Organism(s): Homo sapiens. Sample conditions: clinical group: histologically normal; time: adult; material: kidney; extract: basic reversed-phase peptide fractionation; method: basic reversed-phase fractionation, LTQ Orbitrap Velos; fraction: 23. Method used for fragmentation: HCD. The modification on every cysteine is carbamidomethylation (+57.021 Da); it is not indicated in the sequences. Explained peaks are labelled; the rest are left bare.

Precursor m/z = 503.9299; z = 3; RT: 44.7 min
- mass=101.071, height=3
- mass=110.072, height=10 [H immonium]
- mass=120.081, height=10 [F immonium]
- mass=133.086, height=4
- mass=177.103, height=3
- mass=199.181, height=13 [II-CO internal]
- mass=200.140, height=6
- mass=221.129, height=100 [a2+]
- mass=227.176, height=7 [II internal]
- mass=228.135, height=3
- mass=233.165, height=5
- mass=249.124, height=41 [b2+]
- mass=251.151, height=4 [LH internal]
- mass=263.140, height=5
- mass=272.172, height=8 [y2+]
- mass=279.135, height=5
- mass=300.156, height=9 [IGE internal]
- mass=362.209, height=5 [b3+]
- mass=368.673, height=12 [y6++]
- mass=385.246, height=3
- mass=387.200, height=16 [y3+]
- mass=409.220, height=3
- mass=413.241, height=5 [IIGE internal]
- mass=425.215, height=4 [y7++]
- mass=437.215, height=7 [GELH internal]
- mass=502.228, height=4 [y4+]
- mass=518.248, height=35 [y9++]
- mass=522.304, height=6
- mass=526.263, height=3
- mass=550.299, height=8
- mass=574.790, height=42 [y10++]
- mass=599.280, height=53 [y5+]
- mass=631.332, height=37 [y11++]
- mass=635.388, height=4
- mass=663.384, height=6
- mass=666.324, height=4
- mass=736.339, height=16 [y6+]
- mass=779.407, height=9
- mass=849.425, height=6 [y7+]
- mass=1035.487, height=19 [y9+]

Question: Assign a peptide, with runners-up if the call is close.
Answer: TFIIGELHPDDRP - 99%

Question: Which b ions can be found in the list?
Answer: b2 and b3.

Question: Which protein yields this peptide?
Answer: Cytochrome b5 (CYB5A, P00167), residues 78 to 90.

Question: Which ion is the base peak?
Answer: At m/z 221.129 the ion is a2+, which denotes the first 2 residues (TF), charge 1+, minus CO.